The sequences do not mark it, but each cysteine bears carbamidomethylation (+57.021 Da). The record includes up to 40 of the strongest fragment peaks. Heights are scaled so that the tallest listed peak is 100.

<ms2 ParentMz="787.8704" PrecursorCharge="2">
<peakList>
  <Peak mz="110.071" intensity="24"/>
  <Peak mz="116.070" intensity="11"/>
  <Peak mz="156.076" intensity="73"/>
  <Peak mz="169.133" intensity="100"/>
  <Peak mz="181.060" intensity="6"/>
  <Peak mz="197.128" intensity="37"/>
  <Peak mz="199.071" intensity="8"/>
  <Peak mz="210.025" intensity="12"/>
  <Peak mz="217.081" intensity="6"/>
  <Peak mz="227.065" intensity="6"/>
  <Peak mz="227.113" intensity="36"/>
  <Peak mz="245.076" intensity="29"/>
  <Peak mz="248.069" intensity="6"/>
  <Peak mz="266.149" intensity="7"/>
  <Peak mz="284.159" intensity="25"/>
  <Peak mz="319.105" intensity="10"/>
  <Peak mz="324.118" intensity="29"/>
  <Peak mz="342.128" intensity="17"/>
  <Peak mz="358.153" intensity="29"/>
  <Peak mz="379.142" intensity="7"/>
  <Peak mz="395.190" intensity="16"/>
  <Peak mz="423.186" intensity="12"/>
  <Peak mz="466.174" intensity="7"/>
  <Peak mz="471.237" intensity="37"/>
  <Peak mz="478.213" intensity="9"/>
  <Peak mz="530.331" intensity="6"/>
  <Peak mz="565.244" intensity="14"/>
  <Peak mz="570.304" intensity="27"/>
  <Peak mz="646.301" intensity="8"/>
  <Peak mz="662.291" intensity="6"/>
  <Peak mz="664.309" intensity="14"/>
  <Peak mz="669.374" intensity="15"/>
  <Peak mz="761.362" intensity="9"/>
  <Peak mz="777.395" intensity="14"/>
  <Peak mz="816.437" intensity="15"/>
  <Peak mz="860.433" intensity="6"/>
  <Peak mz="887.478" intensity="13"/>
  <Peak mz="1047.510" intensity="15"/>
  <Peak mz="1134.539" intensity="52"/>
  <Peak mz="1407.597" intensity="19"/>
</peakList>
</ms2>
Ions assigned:
m/z 156.076: y1
m/z 227.113: y2
m/z 358.153: y3
m/z 471.237: y4
m/z 570.304: y5
m/z 669.374: y6
m/z 816.437: y7
m/z 887.478: y8
m/z 1047.510: y9
m/z 1134.539: y10
m/z 245.076: b2
m/z 342.128: b3
m/z 227.065: b2-18
m/z 324.118: b3-18
m/z 423.186: b4-18
m/z 217.081: a2
m/z 169.133: int. PV-28
m/z 197.128: int. PV
m/z 248.069: int. SC
m/z 266.149: int. PVS-18
m/z 284.159: int. PVS
m/z 319.105: int. SCA
m/z 379.142: int. CAF
m/z 466.174: int. SCAF
m/z 478.213: int. CAFV
m/z 662.291: int. PVSCAF
m/z 110.071: imm. H
Ranked matches:
1. EDPVSCAFVVLMAH 99%
Formula: C69H107N17O21S2; Monoisotopic mass: 1573.7269 Da; Explained intensity: 82%; Protein's organism: Homo sapiens

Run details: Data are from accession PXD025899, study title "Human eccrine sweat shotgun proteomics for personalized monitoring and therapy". Organism of origin: Homo sapiens. The sample: material: eccrine sweat; clinical group: healthy. The protein sample was treated with trypsin for digestion. The instrument used was Q Exactive Plus. The software merged each recognised isotope cluster into one peak at charge 1.